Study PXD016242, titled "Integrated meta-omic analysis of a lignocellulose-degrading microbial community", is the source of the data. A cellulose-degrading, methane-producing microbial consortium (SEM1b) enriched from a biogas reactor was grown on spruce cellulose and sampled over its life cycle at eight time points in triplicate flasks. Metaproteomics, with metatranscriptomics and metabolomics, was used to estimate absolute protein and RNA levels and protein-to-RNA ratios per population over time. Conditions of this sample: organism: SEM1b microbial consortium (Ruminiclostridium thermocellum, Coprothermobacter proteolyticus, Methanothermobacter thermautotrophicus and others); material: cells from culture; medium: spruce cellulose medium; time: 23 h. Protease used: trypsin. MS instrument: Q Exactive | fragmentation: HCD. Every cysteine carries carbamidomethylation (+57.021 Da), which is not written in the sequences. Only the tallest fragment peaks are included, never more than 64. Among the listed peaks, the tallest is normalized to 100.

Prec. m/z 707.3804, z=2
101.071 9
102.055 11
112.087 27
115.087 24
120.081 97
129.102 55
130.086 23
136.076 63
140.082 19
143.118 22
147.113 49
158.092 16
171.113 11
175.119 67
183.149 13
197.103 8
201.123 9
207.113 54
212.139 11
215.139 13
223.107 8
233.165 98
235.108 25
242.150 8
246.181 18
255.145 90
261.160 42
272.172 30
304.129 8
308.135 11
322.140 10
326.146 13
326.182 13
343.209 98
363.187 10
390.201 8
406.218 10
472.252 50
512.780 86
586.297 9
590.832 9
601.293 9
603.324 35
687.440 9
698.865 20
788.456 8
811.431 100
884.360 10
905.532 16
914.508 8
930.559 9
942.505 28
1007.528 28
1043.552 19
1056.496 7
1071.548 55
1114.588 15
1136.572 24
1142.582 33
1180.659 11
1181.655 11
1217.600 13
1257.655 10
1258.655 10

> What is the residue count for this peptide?
Peptide length = 12 residues.

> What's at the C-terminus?
That is arginine (R).

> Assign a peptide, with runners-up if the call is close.
FLQ(deam)GRPIEEAPR (very high)

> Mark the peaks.
m/z 811.431: y7
m/z 233.165: a2
m/z 343.209: y3
m/z 120.081: imm(F)
m/z 255.145: y2-17
m/z 512.780: y9^2+
m/z 175.119: y1
m/z 1071.548: b9
m/z 472.252: y4
m/z 261.160: b2
m/z 603.324: b5
m/z 1142.582: b10
m/z 272.172: y2
m/z 1007.528: y9-17
m/z 942.505: b8
m/z 112.087: imm(R-17)
m/z 1136.572: y10-17
m/z 698.865: prec-17^2+
m/z 1043.552: a9
m/z 158.092: y1-17
m/z 1114.588: a10
m/z 326.182: y3-17
m/z 102.055: imm(E)
m/z 406.218: y7^2+
m/z 601.293: y5
m/z 586.297: b5-17
m/z 914.508: a8
m/z 390.201: b3

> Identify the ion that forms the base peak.
The ion observed at m/z 811.431 is y7. It represents the last 7 residues (PIEEAPR), charge 1+.